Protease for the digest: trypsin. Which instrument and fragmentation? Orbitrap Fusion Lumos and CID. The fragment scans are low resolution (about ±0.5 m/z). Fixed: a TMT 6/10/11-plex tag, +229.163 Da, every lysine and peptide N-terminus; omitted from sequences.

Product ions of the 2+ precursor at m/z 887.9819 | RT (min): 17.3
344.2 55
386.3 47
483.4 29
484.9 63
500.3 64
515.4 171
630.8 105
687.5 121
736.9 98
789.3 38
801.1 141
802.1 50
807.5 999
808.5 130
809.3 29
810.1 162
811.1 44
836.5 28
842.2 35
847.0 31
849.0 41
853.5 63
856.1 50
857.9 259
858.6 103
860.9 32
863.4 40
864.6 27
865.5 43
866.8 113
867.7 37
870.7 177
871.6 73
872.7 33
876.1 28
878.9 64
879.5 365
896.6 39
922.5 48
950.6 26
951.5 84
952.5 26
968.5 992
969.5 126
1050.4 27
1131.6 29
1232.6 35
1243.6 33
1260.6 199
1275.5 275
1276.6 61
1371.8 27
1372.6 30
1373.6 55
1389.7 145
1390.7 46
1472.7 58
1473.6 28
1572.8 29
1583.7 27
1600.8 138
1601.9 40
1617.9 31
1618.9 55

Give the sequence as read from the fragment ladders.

The precursor appears at m/z 887.9819 with charge 2+; its neutral mass is 1773.949 Da.

We read the y series from the C-terminus, starting from water plus a proton (19.018):
y? 515.4: +496.4 = a stretch that the mass alone does not identify
y? 807.5: +292.1 = a mass that would fit E + Y
y? 922.5: +115.0 = D
y? 1275.5: +353.0 = a stretch that the mass alone does not identify
y? 1389.7: +114.2 = N
Final y -> MH+: 385.3 = R with the terminal +229.16

b ions read from the N-terminal end; the starting point is a proton (1.007):
b1 386.3: +385.3 = R with the terminal +229.16
b2 500.3: +114.0 = N
b? 853.5: +353.2 = a stretch that the mass alone does not identify
b? 968.5: +115.0 = D
b? 1131.6: +163.1 = Y
b? 1260.6: +129.0 = E
b? 1373.6: +113.0 = L/I
b? 1472.7: +99.1 = V
b? 1600.8: +128.1 = Q
Gap between the last b ion and the whole peptide (MH+, less water): 156.1 = R

Sequence with mass gaps: RN[353.2 Da]DYELVQR. Any L could be I.

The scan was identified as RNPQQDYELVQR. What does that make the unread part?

PQQ weighs 353.170, for the gap of 353.2.
The whole peptide comes to 1773.932 Da, against 1773.949 measured.

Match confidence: 0.99
Peak annotations: 515.4 y4+ | 807.5 y6+ | 922.5 y7+ | 1275.5 y10+ | 1389.7 y11+ | 386.3 b1+ | 500.3 b2+ | 853.5 b5+ | 968.5 b6+ | 1131.6 b7+ | 1260.6 b8+ | 630.8 b8++ | 1373.6 b9+ | 687.5 b9++ | 1472.7 b10+ | 736.9 b10++ | 1600.8 b11+ | 801.1 b11++ | 789.3 y6-H2O+ | 1371.8 y11-H2O+ | 1372.6 y11-NH3+ | 483.4 b2-NH3+ | 836.5 b5-NH3+ | 950.6 b6-H2O+ | 951.5 b6-NH3+ | 1243.6 b8-NH3+ | 1583.7 b11-NH3+ | 1232.6 a8+ | 1572.8 a11+ | 808.5 y6+ M+1 | 952.5 b6-NH3+ M+1 | 969.5 b6+ M+1 | 1276.6 y10+ M+1 | 1390.7 y11+ M+1 | 1473.6 b10+ M+1 | 1601.9 b11+ M+1